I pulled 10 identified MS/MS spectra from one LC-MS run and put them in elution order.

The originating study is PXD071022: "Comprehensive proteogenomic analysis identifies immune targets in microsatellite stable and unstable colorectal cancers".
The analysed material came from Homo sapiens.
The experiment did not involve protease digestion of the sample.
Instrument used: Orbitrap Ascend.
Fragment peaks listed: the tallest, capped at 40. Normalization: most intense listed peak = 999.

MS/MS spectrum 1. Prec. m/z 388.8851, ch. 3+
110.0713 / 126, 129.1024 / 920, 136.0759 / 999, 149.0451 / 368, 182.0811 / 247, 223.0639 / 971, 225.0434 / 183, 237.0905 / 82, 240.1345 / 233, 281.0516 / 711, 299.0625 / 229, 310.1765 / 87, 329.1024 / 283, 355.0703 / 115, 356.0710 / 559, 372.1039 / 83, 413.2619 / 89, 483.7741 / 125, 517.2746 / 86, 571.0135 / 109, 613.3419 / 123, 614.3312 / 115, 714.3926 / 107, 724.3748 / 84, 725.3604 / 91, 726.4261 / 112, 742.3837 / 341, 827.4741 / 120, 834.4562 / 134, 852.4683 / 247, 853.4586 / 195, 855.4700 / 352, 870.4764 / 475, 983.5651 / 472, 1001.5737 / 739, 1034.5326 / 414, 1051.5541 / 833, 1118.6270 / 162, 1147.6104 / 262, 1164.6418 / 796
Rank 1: IQRKAEEKY
Estimated confidence: 98%
Precursor mass error: +3.1 ppm
Precursor neutral mass: 1163.633 Da
Labelled peaks: y1 182.08, y2 310.18, y8 1051.55, b6 726.43, b7 855.47, b8 983.57, y8-NH3 1034.53, y8-H2O²⁺ 517.27, b8-NH3²⁺ 483.77, a7 827.47, p 1164.64, int. QRK 413.26, immonium Y 136.08

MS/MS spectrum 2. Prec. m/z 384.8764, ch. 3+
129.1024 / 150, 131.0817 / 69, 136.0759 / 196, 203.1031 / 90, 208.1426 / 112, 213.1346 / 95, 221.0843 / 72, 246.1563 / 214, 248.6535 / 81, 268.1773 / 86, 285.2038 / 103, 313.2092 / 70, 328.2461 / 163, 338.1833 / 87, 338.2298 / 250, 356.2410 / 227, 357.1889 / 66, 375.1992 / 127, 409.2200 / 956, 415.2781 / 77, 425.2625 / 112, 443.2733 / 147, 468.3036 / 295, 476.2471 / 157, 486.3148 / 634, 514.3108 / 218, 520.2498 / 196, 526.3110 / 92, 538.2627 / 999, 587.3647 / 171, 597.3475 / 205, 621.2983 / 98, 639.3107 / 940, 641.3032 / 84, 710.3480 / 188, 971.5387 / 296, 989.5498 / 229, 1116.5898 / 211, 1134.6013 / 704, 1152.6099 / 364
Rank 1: RKASATEARY
Estimated confidence: 99%
Precursor mass error: +2.3 ppm
Precursor neutral mass: 1151.607 Da
Labelled peaks: y2 338.18, y3 409.22, y4 538.26, y5 639.31, y6 710.35, b2 285.20, b3 356.24, b4 443.27, b5 514.31, b9 971.54, y4-H2O 520.25, y5-H2O 621.30, b2-NH3 268.18, b3-H2O 338.23, b4-H2O 425.26, b4-H2O²⁺ 213.13, b5-H2O²⁺ 248.65, b6-H2O 597.35, a3 328.25, a4 415.28, a5 486.31, p 1152.61, int. EAR 357.19, immonium Y 136.08

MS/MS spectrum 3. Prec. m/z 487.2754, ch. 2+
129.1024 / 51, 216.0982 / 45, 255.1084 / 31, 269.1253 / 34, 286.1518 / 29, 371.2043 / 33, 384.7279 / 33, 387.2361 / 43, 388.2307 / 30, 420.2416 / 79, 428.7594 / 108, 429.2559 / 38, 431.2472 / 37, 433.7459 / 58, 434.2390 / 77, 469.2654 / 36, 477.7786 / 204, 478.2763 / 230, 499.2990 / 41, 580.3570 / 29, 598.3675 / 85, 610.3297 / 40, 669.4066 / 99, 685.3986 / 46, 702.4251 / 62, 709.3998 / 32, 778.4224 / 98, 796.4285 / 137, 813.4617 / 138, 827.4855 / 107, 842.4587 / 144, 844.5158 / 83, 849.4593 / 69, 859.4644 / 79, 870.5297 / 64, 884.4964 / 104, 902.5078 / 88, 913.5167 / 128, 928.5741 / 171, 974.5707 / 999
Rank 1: DRVKVSQAA
Estimated confidence: 99%
Precursor mass error: +1.0 ppm
Precursor neutral mass: 972.536 Da
Labelled peaks: b3 371.20, b4 499.30, b5 598.37, b6 685.40, b7 813.46, b8 884.50, b2-NH3 255.11, b5-H2O 580.36, b7-NH3 796.43, b8-H2O²⁺ 433.75, b8-NH3²⁺ 434.24

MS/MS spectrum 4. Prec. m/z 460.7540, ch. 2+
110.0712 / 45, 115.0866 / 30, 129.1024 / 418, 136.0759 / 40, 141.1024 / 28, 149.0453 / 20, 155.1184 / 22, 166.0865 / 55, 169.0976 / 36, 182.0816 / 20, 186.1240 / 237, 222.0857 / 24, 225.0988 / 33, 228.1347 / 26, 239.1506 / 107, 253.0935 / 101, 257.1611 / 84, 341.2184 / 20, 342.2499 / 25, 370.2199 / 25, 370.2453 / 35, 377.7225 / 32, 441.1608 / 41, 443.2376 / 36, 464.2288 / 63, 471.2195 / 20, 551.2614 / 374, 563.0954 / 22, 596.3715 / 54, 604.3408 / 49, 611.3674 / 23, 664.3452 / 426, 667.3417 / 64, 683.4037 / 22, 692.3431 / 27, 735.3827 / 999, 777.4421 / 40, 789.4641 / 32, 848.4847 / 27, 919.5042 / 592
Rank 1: GKALSSARM
Estimated confidence: 99%
Precursor mass error: +2.7 ppm
Precursor neutral mass: 919.493 Da
Labelled peaks: y4 464.23, y5 551.26, y6 664.35, y7 735.38, b2 186.12, b3 257.16, b4 370.25, b2-NH3 169.10, b3-H2O 239.15, a4 342.25

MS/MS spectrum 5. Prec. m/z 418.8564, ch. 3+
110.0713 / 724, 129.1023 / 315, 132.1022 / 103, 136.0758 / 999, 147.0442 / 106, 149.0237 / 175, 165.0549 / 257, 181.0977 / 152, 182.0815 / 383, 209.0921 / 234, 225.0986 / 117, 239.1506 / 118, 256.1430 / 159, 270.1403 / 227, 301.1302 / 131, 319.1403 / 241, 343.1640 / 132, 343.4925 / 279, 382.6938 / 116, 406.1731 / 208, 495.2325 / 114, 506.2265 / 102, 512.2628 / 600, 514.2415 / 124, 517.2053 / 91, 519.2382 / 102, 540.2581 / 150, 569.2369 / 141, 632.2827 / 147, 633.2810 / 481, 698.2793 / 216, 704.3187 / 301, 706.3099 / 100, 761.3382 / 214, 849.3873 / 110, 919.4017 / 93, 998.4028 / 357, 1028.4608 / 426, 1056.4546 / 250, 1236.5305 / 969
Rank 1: QKYHEYSHY
Estimated confidence: 99%
Precursor mass error: +0.7 ppm
Precursor neutral mass: 1253.547 Da
Labelled peaks: y1 182.08, y2 319.14, y3 406.17, y4 569.24, y5 698.28, y7 998.40, b6 849.39, y2-H2O 301.13, b2-H2O 239.15, b4-NH3 540.26, b4-H2O²⁺ 270.14, b7-NH3 919.40, b8-NH3 1056.45, int. SH 225.10, int. HEYS 517.21, immonium H 110.07, immonium Y 136.08

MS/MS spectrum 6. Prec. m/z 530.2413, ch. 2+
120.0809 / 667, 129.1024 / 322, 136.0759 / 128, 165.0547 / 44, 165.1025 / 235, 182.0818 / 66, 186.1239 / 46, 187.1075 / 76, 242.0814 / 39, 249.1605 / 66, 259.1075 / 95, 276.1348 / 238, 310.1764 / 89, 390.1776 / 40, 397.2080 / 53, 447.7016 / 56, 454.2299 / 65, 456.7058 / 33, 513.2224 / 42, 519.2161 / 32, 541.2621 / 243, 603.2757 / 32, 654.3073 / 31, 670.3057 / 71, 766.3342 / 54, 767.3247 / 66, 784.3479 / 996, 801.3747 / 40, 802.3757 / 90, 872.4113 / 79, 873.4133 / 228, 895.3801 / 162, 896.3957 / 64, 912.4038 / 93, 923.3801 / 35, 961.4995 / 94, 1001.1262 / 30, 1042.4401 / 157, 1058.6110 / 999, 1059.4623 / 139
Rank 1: FQNESGSKY
Estimated confidence: 99%
Precursor mass error: +1.1 ppm
Precursor neutral mass: 1058.468 Da
Labelled peaks: y1 182.08, y2 310.18, y3 397.21, y4 454.23, y5 541.26, y6 670.31, y7 784.35, y8 912.40, y8²⁺ 456.71, b2 276.13, b3 390.18, b4 519.22, y7-H2O 766.33, y7-NH3 767.32, y8-NH3 895.38, y8-H2O²⁺ 447.70, b2-NH3 259.11, immonium F 120.08, immonium Y 136.08

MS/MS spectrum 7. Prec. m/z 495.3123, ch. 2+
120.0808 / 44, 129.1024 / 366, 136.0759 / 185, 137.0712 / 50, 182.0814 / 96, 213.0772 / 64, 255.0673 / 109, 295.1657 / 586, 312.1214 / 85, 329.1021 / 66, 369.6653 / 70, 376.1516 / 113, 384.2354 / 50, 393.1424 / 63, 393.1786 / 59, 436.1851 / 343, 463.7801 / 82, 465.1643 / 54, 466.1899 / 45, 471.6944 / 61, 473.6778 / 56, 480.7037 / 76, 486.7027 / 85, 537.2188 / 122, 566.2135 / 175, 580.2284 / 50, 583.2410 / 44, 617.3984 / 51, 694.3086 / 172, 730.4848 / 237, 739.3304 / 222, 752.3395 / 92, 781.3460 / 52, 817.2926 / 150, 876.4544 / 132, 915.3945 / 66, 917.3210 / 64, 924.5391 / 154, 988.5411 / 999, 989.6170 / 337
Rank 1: MKIKTGKAL
Estimated confidence: 90%
Precursor mass error: -0.3 ppm
Precursor neutral mass: 988.610 Da
Labelled peaks: y6 617.40, y7 730.48, p 989.62

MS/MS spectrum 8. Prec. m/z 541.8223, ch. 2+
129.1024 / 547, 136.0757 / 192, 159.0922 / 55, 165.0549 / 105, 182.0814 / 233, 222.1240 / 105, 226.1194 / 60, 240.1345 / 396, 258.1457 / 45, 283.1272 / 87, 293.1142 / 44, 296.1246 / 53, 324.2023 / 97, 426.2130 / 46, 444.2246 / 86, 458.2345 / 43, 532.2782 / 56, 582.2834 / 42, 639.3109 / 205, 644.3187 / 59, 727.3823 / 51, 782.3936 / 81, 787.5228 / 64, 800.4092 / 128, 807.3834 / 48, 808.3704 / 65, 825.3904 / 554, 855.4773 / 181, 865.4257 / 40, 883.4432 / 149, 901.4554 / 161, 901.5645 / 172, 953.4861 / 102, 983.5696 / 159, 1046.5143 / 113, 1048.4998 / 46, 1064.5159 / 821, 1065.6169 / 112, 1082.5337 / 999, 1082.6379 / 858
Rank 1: VKKKGFVNY
Estimated confidence: 90%
Precursor mass error: +1.5 ppm
Precursor neutral mass: 1081.630 Da
Labelled peaks: y1 182.08, y2 296.12, y6 727.38, y7 855.48, y8 983.57, b7 787.52, b8 901.56, p 1082.64, immonium Y 136.08
Another precursor seems to contribute: EKWGGNKTY, charge 2, m/z 541.77; its peaks: b2 258.15, y2 283.13, b3 444.22, y6 639.31, b7 800.41, y7 825.39, b8 901.46, y8 953.49

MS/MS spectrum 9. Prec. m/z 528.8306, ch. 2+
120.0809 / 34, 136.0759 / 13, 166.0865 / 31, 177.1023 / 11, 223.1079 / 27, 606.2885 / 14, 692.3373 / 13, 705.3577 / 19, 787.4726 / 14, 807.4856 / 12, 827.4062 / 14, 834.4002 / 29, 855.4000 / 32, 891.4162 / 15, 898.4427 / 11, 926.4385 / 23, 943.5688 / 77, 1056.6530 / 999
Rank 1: IRVERGLTL
Estimated confidence: 90%
Precursor mass error: +1.4 ppm
Precursor neutral mass: 1055.647 Da
Labelled peaks: y7 787.47, y8 943.57, b7-NH3 807.49, p 1056.65

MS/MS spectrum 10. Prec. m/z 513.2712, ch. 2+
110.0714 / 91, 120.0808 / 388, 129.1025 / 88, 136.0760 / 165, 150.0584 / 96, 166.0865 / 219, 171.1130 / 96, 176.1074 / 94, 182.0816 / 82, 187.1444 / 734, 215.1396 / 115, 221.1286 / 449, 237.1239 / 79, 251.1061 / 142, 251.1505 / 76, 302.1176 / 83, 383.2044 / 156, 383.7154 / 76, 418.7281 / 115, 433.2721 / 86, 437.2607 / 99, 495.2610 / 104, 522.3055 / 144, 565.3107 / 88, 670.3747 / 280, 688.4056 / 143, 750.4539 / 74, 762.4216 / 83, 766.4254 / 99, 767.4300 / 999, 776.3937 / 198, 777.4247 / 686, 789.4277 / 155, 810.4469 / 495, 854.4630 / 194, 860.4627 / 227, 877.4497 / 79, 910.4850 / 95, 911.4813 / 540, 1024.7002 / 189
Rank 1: GKIEFISTM
Estimated confidence: 90%
Precursor mass error: +1.5 ppm
Precursor neutral mass: 1024.528 Da
Labelled peaks: y1 150.06, y2 251.11, b6 688.41, immonium F 120.08